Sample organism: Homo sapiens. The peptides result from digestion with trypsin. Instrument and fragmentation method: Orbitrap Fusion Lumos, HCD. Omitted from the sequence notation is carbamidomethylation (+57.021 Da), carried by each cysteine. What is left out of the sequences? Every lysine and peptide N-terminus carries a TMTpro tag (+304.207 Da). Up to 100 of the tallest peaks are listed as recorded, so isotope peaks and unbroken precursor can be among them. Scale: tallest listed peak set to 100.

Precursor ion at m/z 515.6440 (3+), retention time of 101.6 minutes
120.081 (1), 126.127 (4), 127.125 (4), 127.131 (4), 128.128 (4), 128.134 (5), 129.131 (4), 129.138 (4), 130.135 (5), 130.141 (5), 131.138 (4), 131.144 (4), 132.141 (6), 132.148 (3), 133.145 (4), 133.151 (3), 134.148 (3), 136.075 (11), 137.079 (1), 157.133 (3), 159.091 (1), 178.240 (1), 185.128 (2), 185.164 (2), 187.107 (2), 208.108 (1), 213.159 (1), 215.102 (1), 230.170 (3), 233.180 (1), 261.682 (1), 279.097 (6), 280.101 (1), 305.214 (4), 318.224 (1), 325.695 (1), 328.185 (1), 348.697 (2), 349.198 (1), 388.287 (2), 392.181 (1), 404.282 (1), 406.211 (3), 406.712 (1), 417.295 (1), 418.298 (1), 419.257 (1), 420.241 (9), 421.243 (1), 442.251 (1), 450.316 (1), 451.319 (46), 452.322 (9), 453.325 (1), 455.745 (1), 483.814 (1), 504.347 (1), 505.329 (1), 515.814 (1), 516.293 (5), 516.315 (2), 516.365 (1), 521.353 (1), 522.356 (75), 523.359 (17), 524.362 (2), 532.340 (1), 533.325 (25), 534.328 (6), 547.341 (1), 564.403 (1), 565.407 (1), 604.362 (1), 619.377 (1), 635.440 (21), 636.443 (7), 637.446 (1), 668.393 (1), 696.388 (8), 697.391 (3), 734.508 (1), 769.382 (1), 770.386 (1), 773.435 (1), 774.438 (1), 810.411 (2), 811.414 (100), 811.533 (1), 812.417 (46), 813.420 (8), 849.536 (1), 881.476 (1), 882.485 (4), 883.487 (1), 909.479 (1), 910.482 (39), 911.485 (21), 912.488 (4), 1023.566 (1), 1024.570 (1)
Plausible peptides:
- DLYDVLAK, probability 0.99
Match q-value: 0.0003
Explained peaks: 811.414 = b(4), 522.356 = y(2), 451.319 = y(1), 812.417 = b(4) iso1, 910.482 = b(5), 533.325 = b(2), 911.485 = b(5) iso1, 635.440 = y(3), 523.359 = y(2) iso1, 136.075 = imm Y, 452.322 = y(1) iso1, 420.241 = b(1), 696.388 = b(3), 813.420 = b(4) iso2, 636.443 = y(3) iso1, 279.097 = int YD, 534.328 = b(2) iso1, 132.141 = tag reporter, 130.141 = tag reporter, 128.134 = tag reporter, 130.135 = tag reporter, 131.138 = tag reporter, 129.131 = tag reporter, 131.144 = tag reporter, 128.128 = tag reporter, 127.131 = tag reporter, 129.138 = tag reporter, 912.488 = b(5) iso2, 126.127 = tag reporter, 882.485 = a(5), 127.125 = tag reporter, 305.214 = cleaved tag, 133.145 = tag reporter, 157.133 = int LA-CO, 134.148 = tag reporter, 697.391 = b(3) iso1, 133.151 = tag reporter, 132.148 = tag reporter, 187.107 = int DV-CO, 185.128 = int LA, 524.362 = y(2) iso2, 185.164 = int VL-CO, 883.487 = a(5) iso1, 734.508 = y(4), 318.224 = y(3) 2+, 421.243 = b(1) iso1, 668.393 = a(3), 505.329 = a(2), 213.159 = int VL, 392.181 = int LYD, 849.536 = y(5), 137.079 = imm Y iso1, 215.102 = int DV, 280.101 = int YD iso1, 637.446 = y(3) iso2, 453.325 = y(1) iso2, 504.347 = y(2)-H2O, 1023.566 = b(6), 261.682 = y(2) 2+, 1024.570 = b(6) iso1, 328.185 = int DVL